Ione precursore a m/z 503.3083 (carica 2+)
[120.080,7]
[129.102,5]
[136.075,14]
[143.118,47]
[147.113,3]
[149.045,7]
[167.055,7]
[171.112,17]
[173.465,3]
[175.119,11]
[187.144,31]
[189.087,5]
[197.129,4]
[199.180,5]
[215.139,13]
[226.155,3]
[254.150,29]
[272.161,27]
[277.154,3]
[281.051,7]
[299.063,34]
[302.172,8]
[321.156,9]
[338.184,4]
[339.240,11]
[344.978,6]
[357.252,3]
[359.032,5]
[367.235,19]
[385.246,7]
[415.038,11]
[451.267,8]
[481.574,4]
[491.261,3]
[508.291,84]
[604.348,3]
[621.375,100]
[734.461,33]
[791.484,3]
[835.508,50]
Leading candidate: GITILGLYR
Certainty: confident, 99%
Modified residues: none | Chemical formula: C47H80N12O12 | Theoretical neutral mass: 1004.6019 Da | Cleavages seen: 7 of 8 | Protein: Rho GTPase-activating protein 42 (ARHGAP42, A6NI28) | Position in protein: 409-417
Fragment assignments:
136.075	immonium Y
143.118	a2
171.112	b2
175.119	y1
187.144	int. IT-CO
197.129	int. IT-H2O
215.139	int. IT
254.150	b3-H2O
272.161	b3
277.154	int. LY
321.156	y2-NH3
338.184	y2
357.252	a4
367.235	b4-H2O
385.246	b4
451.267	y3
491.261	y4-NH3
508.291	y4
604.348	y5-NH3
621.375	y5
734.461	y6
835.508	y7

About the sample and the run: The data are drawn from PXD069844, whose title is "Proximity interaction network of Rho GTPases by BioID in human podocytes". Source organism: Homo sapiens. Conditions of this sample: material: immortalized podocytes, streptavidin pulldown; treatment: BioID bait Rac1; genotype: nucleotide-free mutant. The digest was prepared with trypsin. The instrument was Orbitrap Fusion.